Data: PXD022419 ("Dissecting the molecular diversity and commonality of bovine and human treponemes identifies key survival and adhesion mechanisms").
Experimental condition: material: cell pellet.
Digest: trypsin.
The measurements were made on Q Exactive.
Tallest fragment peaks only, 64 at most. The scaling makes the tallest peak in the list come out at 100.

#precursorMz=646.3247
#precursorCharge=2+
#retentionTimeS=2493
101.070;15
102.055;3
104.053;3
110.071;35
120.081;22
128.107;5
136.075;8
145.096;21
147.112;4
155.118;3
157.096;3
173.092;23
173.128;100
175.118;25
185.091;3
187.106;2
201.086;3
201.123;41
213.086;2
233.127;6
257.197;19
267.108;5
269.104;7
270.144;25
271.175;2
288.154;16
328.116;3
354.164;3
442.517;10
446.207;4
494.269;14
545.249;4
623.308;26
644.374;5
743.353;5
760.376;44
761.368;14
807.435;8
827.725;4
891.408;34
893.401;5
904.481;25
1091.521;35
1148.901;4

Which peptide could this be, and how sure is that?
TVSIMHETFAR
Confidence in the match: secure

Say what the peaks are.
173.128 [a2]; 760.376 [y6]; 201.123 [b2]; 1091.521 [y9]; 110.071 [immonium H]; 891.408 [y7]; 623.308 [y5]; 175.118 [y1]; 270.144 [b3-H2O]; 120.081 [immonium F]; 288.154 [b3]; 494.269 [y4]; 269.104 [int(MH)]; 267.108 [int(HE)]; 743.353 [y6-NH3]; 446.207 [y7^2]; 102.055 [immonium E]; 104.053 [immonium M]; 187.106 [int(VS)]

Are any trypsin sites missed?
Zero.

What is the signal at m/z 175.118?
The peak at m/z 175.118 comes from y1, that is, the last residue (R), charge 1+.

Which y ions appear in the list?
y1, y4, y5, y6, y7 and y9.

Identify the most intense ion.
You are looking at a2 at m/z 173.128, which corresponds to the first 2 residues (TV), charge 1+, minus CO.